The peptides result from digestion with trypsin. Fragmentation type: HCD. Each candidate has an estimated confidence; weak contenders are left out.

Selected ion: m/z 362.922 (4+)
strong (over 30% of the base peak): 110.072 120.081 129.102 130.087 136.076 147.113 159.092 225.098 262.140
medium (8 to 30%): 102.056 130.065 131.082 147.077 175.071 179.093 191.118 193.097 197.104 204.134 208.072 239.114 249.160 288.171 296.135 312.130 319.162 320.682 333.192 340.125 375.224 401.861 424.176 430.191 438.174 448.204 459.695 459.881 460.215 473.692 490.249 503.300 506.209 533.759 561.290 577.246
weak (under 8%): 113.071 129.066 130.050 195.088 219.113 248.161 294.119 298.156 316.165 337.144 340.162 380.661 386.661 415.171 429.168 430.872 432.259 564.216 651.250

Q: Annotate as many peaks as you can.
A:
110.072 → Imm-H
129.102 → y1-H2O
130.087 → y1-NH3
131.082 → a2
147.113 → y1
159.092 → Imm-W
294.119 → int(SSH-H2O)
296.135 → int(SHA)
312.130 → int(SSH)
316.165 → y2-NH3
320.682 → y5^2
333.192 → y2
340.125 → int(SHD)
401.861 → y10^3
430.872 → y11^3
432.259 → y3
459.881 → y12^3
460.215 → y12^3 isotope
473.692 → b9^2
503.300 → y4
533.759 → y9^2

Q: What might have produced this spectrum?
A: {"ASSHSHDSHAVWK": "99%"}